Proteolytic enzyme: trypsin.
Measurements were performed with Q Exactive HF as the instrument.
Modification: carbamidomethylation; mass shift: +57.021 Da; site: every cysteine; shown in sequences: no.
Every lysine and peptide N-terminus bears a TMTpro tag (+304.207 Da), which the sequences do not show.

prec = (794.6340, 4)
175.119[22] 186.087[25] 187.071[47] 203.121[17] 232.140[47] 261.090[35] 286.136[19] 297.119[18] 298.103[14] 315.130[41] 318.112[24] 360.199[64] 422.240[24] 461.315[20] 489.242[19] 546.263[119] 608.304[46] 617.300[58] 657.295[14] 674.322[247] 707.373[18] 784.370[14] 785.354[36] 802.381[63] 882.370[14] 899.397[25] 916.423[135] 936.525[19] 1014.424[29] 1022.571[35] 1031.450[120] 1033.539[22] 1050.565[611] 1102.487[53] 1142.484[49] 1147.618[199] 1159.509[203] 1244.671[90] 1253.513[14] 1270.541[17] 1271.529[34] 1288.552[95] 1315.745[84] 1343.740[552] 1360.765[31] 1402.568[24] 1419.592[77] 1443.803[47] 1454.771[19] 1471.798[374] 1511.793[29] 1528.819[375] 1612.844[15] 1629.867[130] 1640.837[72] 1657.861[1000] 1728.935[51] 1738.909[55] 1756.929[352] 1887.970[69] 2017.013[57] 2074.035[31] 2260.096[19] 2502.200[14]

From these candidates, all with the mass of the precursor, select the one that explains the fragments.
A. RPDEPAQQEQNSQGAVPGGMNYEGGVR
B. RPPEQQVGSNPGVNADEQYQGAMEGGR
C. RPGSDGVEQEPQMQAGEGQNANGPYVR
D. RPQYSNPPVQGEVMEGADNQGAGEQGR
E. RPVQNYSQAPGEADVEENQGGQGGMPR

(D)

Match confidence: 99%
Peak labels:
- 175.119: y1
- 232.140: y2
- 360.199: y3
- 489.242: y4
- 546.263: y5
- 617.300: y6
- 674.322: y7
- 802.381: y8
- 916.423: y9
- 1031.450: y10
- 1102.487: y11
- 1159.509: y12
- 1288.552: y13
- 1419.592: y14
- 461.315: b1
- 936.525: b5
- 1050.565: b6
- 1147.618: b7
- 1244.671: b8
- 1343.740: b9
- 1471.798: b10
- 1528.819: b11
- 1657.861: b12
- 1756.929: b13
- 1887.970: b14
- 2017.013: b15
- 2074.035: b16
- 2260.096: b18
- 2502.200: b20
- 657.295: y7-NH3
- 784.370: y8-H2O
- 785.354: y8-NH3
- 899.397: y9-NH3
- 1014.424: y10-NH3
- 1142.484: y12-NH3
- 1270.541: y13-H2O
- 1271.529: y13-NH3
- 1402.568: y14-NH3
- 1033.539: b6-NH3
- 1454.771: b10-NH3
- 1511.793: b11-NH3
- 1640.837: b12-NH3
- 1738.909: b13-H2O
- 1022.571: a6
- 1315.745: a9
- 1443.803: a10
- 1629.867: a12
- 1728.935: a13
- 186.087: internal QG
- 187.071: internal GE
- 261.090: internal ME
- 297.119: internal QGE-H2O
- 315.130: internal QGE
- 318.112: internal MEG
- 422.240: internal PPVQ
- 608.304: internal PPVQGE